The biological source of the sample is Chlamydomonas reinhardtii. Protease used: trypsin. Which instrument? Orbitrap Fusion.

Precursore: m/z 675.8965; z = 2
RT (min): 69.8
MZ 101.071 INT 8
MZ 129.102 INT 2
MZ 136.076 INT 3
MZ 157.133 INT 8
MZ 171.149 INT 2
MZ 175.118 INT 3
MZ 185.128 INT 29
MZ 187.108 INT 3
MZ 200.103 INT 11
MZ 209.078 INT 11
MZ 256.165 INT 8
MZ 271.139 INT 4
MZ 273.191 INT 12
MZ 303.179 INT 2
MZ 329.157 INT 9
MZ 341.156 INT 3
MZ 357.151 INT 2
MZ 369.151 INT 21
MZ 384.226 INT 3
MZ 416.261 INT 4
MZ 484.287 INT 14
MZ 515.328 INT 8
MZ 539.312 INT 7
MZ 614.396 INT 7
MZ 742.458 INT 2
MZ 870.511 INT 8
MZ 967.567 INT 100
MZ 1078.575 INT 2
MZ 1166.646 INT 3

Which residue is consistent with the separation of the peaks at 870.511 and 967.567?
gap=97.056; residue=proline (P); residue mass=97.053

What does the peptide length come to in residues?
14 residues.

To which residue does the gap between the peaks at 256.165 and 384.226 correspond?
Gap 128.061: glutamine (Q), residue mass 128.059.

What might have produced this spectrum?
LAAQPGAQVVLAGR, probability 99%

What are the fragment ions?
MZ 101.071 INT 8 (immonium Q)
MZ 129.102 INT 2 (?)
MZ 136.076 INT 3 (?)
MZ 157.133 INT 8 (a(2))
MZ 171.149 INT 2 (?)
MZ 175.118 INT 3 (y(1))
MZ 185.128 INT 29 (b(2))
MZ 187.108 INT 3 (?)
MZ 200.103 INT 11 (internal AQ)
MZ 209.078 INT 11 (?)
MZ 256.165 INT 8 (b(3))
MZ 271.139 INT 4 (internal AAQ)
MZ 273.191 INT 12 (?)
MZ 303.179 INT 2 (y(3))
MZ 329.157 INT 9 (?)
MZ 341.156 INT 3 (?)
MZ 357.151 INT 2 (?)
MZ 369.151 INT 21 (?)
MZ 384.226 INT 3 (b(4))
MZ 416.261 INT 4 (y(4))
MZ 484.287 INT 14 (y(10)++)
MZ 515.328 INT 8 (y(5))
MZ 539.312 INT 7 (?)
MZ 614.396 INT 7 (y(6))
MZ 742.458 INT 2 (y(7))
MZ 870.511 INT 8 (y(9))
MZ 967.567 INT 100 (y(10))
MZ 1078.575 INT 2 (?)
MZ 1166.646 INT 3 (?)